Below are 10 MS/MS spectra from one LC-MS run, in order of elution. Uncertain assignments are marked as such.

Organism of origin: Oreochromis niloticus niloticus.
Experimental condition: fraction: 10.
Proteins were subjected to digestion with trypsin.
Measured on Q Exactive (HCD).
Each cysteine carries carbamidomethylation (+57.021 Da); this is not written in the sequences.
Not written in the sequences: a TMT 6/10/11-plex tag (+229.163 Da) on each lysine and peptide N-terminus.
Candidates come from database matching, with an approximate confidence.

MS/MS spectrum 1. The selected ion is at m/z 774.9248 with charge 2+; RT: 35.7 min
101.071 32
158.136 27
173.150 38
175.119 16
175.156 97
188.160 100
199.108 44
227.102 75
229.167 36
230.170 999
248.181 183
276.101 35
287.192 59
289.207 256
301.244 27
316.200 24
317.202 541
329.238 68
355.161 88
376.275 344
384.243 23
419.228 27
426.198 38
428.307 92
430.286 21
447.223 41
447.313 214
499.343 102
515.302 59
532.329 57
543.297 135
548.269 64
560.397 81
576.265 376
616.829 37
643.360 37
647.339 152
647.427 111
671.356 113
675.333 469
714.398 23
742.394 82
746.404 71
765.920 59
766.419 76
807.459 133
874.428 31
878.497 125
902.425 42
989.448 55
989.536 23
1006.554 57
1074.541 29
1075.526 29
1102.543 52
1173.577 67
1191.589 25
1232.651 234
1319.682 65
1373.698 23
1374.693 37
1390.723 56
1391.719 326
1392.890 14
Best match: SPEQACSLAK (very high, 99%)
Explained peaks:
101.071  imm Q
199.108  internal-PE-CO
227.102  internal-PE
230.170  tag ion
289.207  a1
317.202  b1
355.161  internal-PEQ
376.275  y1
426.198  internal-PEQA
430.286  y2-NH3
447.313  y2
515.302  a3
543.297  b3
560.397  y3
616.829  y9^2
643.360  a4
647.427  y4
671.356  b4
714.398  a5
742.394  b5
765.920  p-H2O^2
766.419  p-NH3^2
807.459  y5
874.428  a6
878.497  y6
902.425  b6
989.448  b7
989.536  y7-NH3
1006.554  y7
1074.541  a8
1102.543  b8
1173.577  b9
1232.651  y9

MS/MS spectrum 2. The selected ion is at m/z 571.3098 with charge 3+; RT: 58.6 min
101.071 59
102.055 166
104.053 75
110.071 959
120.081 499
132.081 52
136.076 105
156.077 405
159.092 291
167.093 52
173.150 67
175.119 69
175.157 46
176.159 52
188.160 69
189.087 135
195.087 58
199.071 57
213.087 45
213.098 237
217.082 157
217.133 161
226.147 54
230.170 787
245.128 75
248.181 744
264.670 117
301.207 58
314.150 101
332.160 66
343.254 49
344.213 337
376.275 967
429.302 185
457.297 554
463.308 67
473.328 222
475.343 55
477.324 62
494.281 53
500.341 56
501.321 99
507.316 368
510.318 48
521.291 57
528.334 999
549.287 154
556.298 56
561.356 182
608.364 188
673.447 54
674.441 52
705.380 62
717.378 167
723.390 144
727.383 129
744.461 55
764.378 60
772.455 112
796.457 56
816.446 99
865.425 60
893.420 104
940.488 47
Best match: NIAPFSEDTMK via the M+1 peak (very high, 99%)
Explained peaks:
102.055  imm E
104.053  imm M
120.081  imm F
230.170  tag ion
314.150  internal-PFS-H2O
332.160  internal-PFS
344.213  b1
376.275  y1
429.302  a2
457.297  b2
500.341  a3
507.316  y2
510.318  b3-H2O
528.334  b3
608.364  y3
705.380  y4-H2O
723.390  y4
744.461  a5
772.455  b5

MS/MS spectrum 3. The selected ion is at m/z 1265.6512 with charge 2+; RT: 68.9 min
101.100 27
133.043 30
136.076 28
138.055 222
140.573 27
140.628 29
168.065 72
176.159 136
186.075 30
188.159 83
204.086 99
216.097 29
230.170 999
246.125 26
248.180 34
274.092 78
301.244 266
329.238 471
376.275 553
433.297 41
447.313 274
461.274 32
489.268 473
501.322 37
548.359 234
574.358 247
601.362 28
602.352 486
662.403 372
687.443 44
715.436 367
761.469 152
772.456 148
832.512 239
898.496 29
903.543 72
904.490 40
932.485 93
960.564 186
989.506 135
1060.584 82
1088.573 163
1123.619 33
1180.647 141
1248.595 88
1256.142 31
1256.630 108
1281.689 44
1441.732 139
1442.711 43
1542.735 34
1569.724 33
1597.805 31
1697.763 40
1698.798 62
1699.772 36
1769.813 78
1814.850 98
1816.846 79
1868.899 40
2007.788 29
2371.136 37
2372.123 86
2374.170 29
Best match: VCLLGCGVCTGYGAAVNTAK via the M+1 peak (very high, 99%)
Explained peaks:
133.043  imm C(cam)
136.076  imm Y
216.097  internal-NT
230.170  tag ion
301.244  a1
329.238  b1
376.275  y1
447.313  y2
461.274  a2
489.268  b2
548.359  y3
574.358  a3
602.352  b3
662.403  y4
687.443  a4
715.436  b4
761.469  y5
772.456  b5
832.512  y6
903.543  y7
904.490  a6
932.485  b6
960.564  y8
989.506  b7
1060.584  a8
1088.573  b8
1123.619  y9
1180.647  y10
1248.595  b9
1256.142  p-H2O^2
1256.630  p-NH3^2
1281.689  y11
1441.732  y12
1569.724  b12
1597.805  y14
1814.850  y16

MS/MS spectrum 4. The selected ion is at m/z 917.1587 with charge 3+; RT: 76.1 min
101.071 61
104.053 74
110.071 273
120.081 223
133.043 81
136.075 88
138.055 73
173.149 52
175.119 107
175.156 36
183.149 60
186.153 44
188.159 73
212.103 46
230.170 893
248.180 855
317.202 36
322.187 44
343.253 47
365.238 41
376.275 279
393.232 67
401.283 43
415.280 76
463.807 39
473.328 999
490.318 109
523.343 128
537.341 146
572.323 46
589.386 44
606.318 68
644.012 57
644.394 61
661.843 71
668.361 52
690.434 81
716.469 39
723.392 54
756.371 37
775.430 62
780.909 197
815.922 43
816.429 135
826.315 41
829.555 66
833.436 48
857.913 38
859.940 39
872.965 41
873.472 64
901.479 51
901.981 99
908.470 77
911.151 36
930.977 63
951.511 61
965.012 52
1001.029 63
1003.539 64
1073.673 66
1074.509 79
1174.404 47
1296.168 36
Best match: EKLPFPCDDALGLMNDPK via the M+2 peak (very high, 99%)
Explained peaks:
104.053  imm M
120.081  imm F
133.043  imm C(cam)
230.170  tag ion
376.275  y1
415.280  b3^2
463.807  b4^2
473.328  y2
537.341  b5^2
716.469  b2
723.392  b8^2
780.909  b9^2
816.429  b10^2
829.555  b3
833.436  y5
872.965  b11^2
873.472  b11^2 iso1
901.479  b12^2
901.981  b12^2 iso1
1003.539  y7
1073.673  b5

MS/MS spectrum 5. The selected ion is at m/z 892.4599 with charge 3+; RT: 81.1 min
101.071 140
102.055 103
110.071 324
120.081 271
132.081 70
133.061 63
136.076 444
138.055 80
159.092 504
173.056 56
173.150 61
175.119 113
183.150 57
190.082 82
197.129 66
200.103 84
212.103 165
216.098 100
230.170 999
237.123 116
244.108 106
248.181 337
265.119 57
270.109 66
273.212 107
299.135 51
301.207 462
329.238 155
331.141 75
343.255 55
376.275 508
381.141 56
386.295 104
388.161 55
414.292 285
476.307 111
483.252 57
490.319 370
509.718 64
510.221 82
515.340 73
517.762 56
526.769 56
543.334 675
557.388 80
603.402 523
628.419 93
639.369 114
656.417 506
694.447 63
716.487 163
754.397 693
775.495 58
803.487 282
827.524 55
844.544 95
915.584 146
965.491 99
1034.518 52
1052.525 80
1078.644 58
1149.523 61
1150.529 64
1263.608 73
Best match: VFYDPNSQEDATYAQILNK via the M+1 peak (high, 85%); VFYDPNSQ(deam)EDATYAQILNK (very low, 15%)
Either deamidation, or the instrument picked a heavier isotope.
Explained peaks, assuming the first:
101.071  imm Q
102.055  imm E
120.081  imm F
136.076  imm Y
230.170  tag ion
299.135  internal-PNS
329.238  b1
376.275  y1
476.307  b2
490.319  y2
603.402  y3
639.369  b3
716.487  y4
754.397  b4
827.524  y5-NH3
844.544  y5
915.584  y6
965.491  b6
1034.518  b7-H2O
1052.525  b7
1078.644  y7

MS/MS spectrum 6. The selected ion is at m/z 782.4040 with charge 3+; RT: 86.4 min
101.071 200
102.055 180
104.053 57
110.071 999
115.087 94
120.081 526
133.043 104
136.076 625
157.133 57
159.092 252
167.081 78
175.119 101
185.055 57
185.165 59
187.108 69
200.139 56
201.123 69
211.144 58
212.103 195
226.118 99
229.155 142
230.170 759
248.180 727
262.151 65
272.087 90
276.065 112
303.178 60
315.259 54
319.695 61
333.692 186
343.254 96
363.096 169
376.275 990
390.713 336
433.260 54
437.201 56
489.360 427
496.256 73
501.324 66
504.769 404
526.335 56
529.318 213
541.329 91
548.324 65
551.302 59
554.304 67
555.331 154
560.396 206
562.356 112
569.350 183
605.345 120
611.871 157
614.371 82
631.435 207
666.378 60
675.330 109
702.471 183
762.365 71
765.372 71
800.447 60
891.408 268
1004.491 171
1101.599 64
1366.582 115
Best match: DCGLSEISCDYLAAALK via the M+1 peak (very low, 35%); DCGLSELSCDYLAAALK via the M+1 peak (very low, 35%); GCDLSEISCDYLAAALK via the M+1 peak (very low, 25%)
Explained peaks, assuming the first:
102.055  imm E
133.043  imm C(cam)
136.076  imm Y
230.170  tag ion
363.096  internal-SCD
376.275  y1
489.360  y2
560.396  y3
631.435  y4
675.330  b4
702.471  y5
762.365  b5
891.408  b6
1004.491  b7
1366.582  b10

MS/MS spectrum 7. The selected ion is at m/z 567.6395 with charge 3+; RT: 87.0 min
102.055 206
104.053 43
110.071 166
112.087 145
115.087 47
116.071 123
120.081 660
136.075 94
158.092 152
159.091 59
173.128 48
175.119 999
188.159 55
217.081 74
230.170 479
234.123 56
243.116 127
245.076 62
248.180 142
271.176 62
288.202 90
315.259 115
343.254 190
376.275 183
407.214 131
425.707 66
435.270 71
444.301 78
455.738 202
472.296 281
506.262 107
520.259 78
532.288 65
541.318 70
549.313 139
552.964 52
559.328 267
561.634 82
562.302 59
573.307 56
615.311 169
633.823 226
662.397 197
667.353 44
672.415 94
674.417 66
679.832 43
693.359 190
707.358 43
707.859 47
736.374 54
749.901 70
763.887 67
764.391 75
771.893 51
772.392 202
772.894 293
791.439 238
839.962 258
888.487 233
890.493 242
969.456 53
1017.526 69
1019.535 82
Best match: LESLTDEINFLR, carrying a sodium ion in place of a proton (+21.982 Da) at an undetermined site (high, 90%)
Explained peaks:
102.055  imm E
112.087  imm R-NH3
120.081  imm F
158.092  y1-NH3
175.119  y1
217.081  internal-ES
230.170  tag ion
271.176  y2-NH3
288.202  y2
315.259  a1
343.254  b1
435.270  y3
444.301  a2
472.296  b2
532.288  y4-NH3
541.318  b3-H2O
549.313  y4
559.328  b3
561.634  p-H2O^3
615.311  y10^2
662.397  y5
672.415  b4
679.832  y11^2
791.439  y6

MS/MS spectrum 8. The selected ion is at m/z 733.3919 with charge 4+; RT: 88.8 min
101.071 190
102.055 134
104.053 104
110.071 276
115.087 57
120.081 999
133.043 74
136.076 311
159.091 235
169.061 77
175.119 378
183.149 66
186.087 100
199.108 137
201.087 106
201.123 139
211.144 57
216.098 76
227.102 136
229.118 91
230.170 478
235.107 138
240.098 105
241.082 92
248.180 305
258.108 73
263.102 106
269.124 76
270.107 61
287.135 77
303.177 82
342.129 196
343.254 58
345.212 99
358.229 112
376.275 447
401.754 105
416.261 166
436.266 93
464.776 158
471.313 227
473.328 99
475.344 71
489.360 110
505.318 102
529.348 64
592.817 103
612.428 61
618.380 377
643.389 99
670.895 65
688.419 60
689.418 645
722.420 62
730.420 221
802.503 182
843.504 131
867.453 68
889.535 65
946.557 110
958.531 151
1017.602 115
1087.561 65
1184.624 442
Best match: QLFALSGAAEEQGTLPEDLSNIIQR via the M+1 peak (very high, 98%)
Explained peaks:
101.071  imm Q
102.055  imm E
120.081  imm F
175.119  y1
183.149  internal-LP-CO
186.087  internal-QG
199.108  internal-PE-CO
201.087  internal-AE
201.123  internal-LS
211.144  internal-LP
216.098  internal-SGA
227.102  internal-PE
229.118  internal-DL
230.170  tag ion
240.098  internal-EQ-H2O
258.108  internal-EQ
269.124  internal-QGT-H2O
287.135  internal-QGT
303.177  y2
342.129  internal-PED
358.229  b1
416.261  y3
471.313  b2
529.348  y4
592.817  y10^2
618.380  b3
643.389  y5
689.418  b4
730.420  y6
802.503  b5
843.504  y7
889.535  b6
946.557  b7
958.531  y8
1017.602  b8
1184.624  y10

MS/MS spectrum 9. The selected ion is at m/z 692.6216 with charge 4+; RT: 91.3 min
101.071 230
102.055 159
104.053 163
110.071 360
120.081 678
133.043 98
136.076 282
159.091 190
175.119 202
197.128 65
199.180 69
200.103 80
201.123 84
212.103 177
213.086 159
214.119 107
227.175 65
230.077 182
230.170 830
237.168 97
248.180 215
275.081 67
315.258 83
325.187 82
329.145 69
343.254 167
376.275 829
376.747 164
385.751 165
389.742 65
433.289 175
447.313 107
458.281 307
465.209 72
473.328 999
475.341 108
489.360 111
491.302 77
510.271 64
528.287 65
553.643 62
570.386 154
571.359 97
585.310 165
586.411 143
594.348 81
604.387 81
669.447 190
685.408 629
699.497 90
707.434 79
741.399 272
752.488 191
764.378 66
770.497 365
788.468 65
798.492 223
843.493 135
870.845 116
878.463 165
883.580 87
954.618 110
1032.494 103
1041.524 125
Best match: LDINLLDNVVNCLYHGVGPQQR via the M+1 peak (high, 95%)
Explained peaks:
101.071  imm Q
110.071  imm H
133.043  imm C(cam)
136.076  imm Y
175.119  y1
214.119  internal-GVG
230.170  tag ion
315.258  a1
329.145  internal-DNV
343.254  b1
458.281  b2
528.287  y4
571.359  b3
585.310  y5
685.408  b4
741.399  y7
764.378  y13^2
770.497  a5
798.492  b5
878.463  y8
1041.524  y9

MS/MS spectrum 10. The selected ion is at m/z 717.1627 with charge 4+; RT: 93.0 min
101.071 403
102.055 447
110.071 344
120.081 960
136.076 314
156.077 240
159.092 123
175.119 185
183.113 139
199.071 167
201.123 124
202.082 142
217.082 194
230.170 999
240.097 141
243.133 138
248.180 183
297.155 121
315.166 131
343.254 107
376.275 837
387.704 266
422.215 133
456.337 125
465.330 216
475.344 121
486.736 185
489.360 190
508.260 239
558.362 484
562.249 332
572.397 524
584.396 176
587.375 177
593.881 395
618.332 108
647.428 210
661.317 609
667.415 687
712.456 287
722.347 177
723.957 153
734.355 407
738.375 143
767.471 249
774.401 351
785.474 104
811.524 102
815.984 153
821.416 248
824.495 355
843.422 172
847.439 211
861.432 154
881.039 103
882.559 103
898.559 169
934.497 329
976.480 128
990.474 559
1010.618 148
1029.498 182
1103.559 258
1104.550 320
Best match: DGCVLSELINSLFAGEKPVK via the M+2 peak (very high, 99%)
Explained peaks:
102.055  imm E
120.081  imm F
183.113  internal-LS-H2O
199.071  internal-SE-H2O
201.123  internal-LS
202.082  internal-NS
217.082  internal-SE
230.170  tag ion
243.133  internal-EL
297.155  internal-INS-H2O
315.166  internal-INS
376.275  y1
465.330  y4^2
475.344  y2
558.362  y6^2
562.249  b3
572.397  y3
593.881  y7^2
661.317  b4
667.415  y8^2
723.957  y9^2
767.471  y10^2
774.401  b5
815.984  y11-NH3^2
824.495  y11^2
843.422  b6-H2O
861.432  b6
881.039  y12^2
990.474  b7
1103.559  b8